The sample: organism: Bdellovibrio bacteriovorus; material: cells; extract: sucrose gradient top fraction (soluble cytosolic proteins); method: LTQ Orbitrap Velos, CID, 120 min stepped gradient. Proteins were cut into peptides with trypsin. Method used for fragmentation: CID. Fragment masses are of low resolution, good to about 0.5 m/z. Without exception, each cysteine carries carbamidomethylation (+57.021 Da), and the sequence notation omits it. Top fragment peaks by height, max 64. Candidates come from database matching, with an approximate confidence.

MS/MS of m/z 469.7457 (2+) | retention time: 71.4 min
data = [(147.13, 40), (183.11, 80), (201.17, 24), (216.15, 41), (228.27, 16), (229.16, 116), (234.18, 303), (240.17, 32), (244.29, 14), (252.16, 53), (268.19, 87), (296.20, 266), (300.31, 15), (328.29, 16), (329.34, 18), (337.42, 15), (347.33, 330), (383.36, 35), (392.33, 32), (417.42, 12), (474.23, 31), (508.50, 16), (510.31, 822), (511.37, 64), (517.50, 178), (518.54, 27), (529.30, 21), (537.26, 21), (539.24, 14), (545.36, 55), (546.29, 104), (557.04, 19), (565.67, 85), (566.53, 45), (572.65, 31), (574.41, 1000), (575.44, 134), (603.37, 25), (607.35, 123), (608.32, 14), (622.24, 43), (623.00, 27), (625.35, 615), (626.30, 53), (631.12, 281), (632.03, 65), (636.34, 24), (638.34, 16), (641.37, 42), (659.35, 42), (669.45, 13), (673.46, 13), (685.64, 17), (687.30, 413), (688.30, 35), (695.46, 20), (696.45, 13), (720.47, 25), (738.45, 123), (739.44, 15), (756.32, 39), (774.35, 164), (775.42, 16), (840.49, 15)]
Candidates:
* EALDYISK (prob. 99%)
Mods: none
Mass error: +1.3 ppm
From protein: PLD phosphodiesterase domain-containing protein (B9G79_12495, A0A1Z3NA63)
Measured neutral mass: 937.477 Da
Order not shown by the fragments: E1-A2
Peak identities: y1 = 147.13 | y2 = 234.18 | y3 = 347.33 | y4 = 510.31 | y5 = 625.35 | y6 = 738.45 | b2 = 201.17 | y2-H2O = 216.15 | y5-H2O = 607.35 | y6-H2O = 720.47 | b2-H2O = 183.11 | b3-H2O = 296.20 | b6-H2O = 687.30 | b7-H2O = 774.35 | y4 13C = 511.37 | y5 13C = 626.30 | b6-H2O 13C = 688.30 | y6 13C = 739.44 | b7-H2O 13C = 775.42